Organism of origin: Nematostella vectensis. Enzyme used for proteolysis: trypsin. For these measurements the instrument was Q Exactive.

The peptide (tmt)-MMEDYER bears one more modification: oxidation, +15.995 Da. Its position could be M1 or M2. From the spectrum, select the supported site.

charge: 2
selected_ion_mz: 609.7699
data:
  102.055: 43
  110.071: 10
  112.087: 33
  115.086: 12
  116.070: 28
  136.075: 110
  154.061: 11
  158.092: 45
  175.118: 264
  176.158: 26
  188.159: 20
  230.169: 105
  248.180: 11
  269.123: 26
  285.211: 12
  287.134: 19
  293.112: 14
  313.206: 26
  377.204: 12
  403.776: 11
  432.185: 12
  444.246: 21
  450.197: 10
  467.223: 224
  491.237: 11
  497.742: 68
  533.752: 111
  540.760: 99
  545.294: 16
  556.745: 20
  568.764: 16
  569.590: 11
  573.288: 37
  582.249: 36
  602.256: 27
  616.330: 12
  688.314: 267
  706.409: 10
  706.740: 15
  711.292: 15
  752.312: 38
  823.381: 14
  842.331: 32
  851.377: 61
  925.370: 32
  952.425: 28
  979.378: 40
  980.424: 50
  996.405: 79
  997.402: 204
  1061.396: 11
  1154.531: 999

The assignment to M1 agrees with b1 at 377.204 and y6 at 842.331, while the assignment to M2 does not. The modification lies on M1, hence (tmt)-M(ox)MEDYER.

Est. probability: 99%
Peaks accounted for: 175.12 y1 | 467.22 y3 | 582.25 y4 | 711.29 y5 | 842.33 y6 | 377.20 b1 | 752.31 b4 | 158.09 y1-NH3 | 287.13 y2-NH3 | 450.20 y3-NH3 | 444.25 b2-CH4SO | 573.29 b3-CH4SO | 688.31 b4-CH4SO | 851.38 b5-CH4SO | 980.42 b6-CH4SO | 102.06 Imm-E | 112.09 Imm-R-NH3 | 136.08 Imm-Y | 230.17 intact tag